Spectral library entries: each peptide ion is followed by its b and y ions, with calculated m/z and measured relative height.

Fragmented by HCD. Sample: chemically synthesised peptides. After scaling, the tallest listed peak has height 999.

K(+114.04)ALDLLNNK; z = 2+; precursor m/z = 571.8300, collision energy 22
147.113	70 (y1)
261.156	190 (y2)
314.182	589 (b2)
375.199	340 (y3)
427.266	460 (b3)
488.283	270 (y4)
498.777	30 (b8++)
542.293	300 (b4)
601.367	340 (y5)
655.377	260 (b5)
716.394	519 (y6)
768.461	340 (b6)
829.478	999 (y7)
882.504	180 (b7)
900.515	210 (y8)
996.547	90 (b8)

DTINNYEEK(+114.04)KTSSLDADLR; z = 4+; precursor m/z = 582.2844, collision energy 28
175.119	130 (y1)
217.082	549 (b2)
237.637	50 (y4++)
288.203	929 (y2)
295.151	80 (y5++)
403.230	320 (y3)
444.209	60 (b4)
474.267	410 (y4)
553.296	170 (y10++)
558.252	80 (b5)
589.294	999 (y5)
590.295	360 (y14+++)
628.310	120 (y15+++)
666.324	500 (y16+++)
674.365	190 (y11++)
702.378	290 (y6)
704.019	699 (y17+++)
738.886	290 (y12++)
789.410	210 (y7)
803.408	370 (y13++)
876.442	200 (y8)
884.939	340 (y14++)
941.961	300 (y15++)
977.490	180 (y9)
998.982	240 (y16++)

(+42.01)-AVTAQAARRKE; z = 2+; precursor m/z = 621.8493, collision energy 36
213.123	240 (b2)
276.155	40 (y2)
314.171	150 (b3)
365.720	20 (y6++)
385.208	60 (b4)
429.749	10 (y7++)
432.257	60 (y3)
465.267	30 (y8++)
484.275	110 (b9++)
513.267	10 (b5)
515.791	50 (y9++)
548.323	999 (b10++)
565.325	20 (y10++)
584.304	20 (b6)
659.395	10 (y5)
730.432	30 (y6)
811.442	20 (b8)
858.490	20 (y7)
929.528	20 (y8)
1030.575	30 (y9)

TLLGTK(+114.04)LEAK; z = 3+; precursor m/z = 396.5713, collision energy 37
147.113	549 (y1)
215.139	709 (b2)
218.150	999 (y2)
347.193	350 (y3)
364.719	70 (b6++)
402.235	90 (y6++)
421.261	30 (b7++)
460.277	749 (y4)
486.292	50 (b5)
702.414	230 (y5)
728.430	50 (b6)
803.462	400 (y6)
860.484	350 (y7)

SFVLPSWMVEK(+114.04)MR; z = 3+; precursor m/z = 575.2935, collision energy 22
175.119	20 (y1)
235.108	340 (b2)
306.159	20 (y2)
334.176	230 (b3)
388.708	20 (y5++)
447.260	60 (b4)
454.228	30 (y6++)
548.297	40 (y3)
590.784	10 (y8++)
639.310	999 (y9++)
677.340	100 (y4)
695.852	450 (y10++)
745.386	480 (y11++)
776.408	80 (y5)
817.424	40 (b7)
907.449	50 (y6)
948.465	30 (b8)
1093.528	20 (y7)
1180.560	10 (y8)
1277.613	40 (y9)

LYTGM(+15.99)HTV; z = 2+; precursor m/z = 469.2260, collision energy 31
110.071	140 (immonium H)
219.134	90 (y2)
277.155	320 (b2)
331.152	30 (y6++)
356.193	430 (y3)
412.684	20 (y7++)
503.228	80 (y4)
560.250	280 (y5)
661.297	999 (y6)
824.361	290 (y7)

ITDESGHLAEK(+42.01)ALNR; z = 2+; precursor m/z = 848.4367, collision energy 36
175.119	150 (y1)
215.139	50 (b2)
289.162	100 (y2)
330.166	70 (b3)
402.246	80 (y3)
459.209	20 (b4)
473.283	160 (y4)
547.309	140 (y9++)
575.820	40 (y10++)
619.336	60 (y11++)
643.389	270 (y5)
683.857	50 (y12++)
740.321	210 (b7)
741.371	80 (y13++)
772.431	300 (y6)
791.895	140 (y14++)
843.468	999 (y7)
853.405	70 (b8)
924.442	40 (b9)
956.552	709 (y8)
1053.485	30 (b10)
1093.611	160 (y9)
1150.633	250 (y10)
1237.665	220 (y11)
1294.627	30 (b12)
1366.707	70 (y12)
1481.734	100 (y13)
1582.782	20 (y14)